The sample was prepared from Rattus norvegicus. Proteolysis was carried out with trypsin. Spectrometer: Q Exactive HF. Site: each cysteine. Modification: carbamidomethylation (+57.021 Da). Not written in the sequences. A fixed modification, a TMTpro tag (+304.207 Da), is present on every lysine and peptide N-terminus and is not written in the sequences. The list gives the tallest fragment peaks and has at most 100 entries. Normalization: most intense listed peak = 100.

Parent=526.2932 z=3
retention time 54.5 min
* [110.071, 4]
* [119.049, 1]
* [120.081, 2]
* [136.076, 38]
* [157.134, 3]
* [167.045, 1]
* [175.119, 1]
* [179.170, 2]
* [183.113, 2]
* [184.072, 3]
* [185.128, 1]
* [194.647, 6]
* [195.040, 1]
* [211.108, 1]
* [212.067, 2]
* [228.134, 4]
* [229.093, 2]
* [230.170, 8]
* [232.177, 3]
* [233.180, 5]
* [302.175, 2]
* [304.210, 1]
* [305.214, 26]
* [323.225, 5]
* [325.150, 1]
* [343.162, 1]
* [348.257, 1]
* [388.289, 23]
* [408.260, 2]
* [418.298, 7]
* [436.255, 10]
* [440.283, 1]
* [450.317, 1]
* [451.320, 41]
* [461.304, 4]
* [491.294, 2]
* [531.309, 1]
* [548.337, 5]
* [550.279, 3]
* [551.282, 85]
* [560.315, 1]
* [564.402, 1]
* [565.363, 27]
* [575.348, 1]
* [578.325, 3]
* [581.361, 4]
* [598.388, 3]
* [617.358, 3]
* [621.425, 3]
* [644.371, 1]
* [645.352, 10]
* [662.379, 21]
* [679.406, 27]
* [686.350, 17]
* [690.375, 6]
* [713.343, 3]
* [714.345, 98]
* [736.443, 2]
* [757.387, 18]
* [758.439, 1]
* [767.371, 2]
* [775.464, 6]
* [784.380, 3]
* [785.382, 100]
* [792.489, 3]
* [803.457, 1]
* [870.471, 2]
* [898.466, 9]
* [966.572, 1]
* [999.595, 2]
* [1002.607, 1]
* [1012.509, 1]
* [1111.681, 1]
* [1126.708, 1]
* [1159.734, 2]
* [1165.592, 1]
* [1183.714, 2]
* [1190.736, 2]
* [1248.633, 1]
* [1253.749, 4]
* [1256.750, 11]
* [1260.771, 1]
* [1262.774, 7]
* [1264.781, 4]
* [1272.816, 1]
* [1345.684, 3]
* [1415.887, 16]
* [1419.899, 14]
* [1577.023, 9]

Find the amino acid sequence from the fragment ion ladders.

Taking the precursor at m/z 526.2932 with its charge of 3+, we get a neutral mass of 1575.858 Da.

y ions read from the C-terminal end; the starting point is water plus a proton (19.018):
y1 451.320: +432.302 = K(+304.21)
y2 565.363: +114.043 = N
y3 679.406: +114.043 = N
y4 792.489: +113.083 = L/I
Spacing between the final y ion and MH+: 784.38 = a gap of unknown composition

b series read N-terminus first; origin at a proton (1.007):
b1 436.255: +435.248 = M with the terminal +304.21
b2 551.282: +115.027 = D
b3 714.345: +163.063 = Y
b4 785.382: +71.037 = A
b5 898.466: +113.084 = L/I
b6 1012.509: +114.043 = N
From the final b ion to the whole peptide (MH+ minus water): 546.35 = a gap, perhaps K(+304.21) + N

Matched peptide: MDYALNNK. Calculated mass: 1575.858 Da. The steps do not tell L from I, so the letters chosen there are not shown by the ladders.

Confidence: 99%
Annotation:
785.38	b4
714.35	b3
551.28	b2
451.32	y1
136.08	immonium Y
565.36	y2
679.41	y3
305.21	tag ion
662.38	y3-NH3
757.39	a4
686.35	a3
436.26	b1
898.47	b5
775.46	y4-NH3
548.34	y2-NH3
228.13	int(LN)
792.49	y4
157.13	int(AL-CO)
408.26	a1
870.47	a5
767.37	b4-H2O
229.09	int(NN)
185.13	int(AL)
1012.51	b6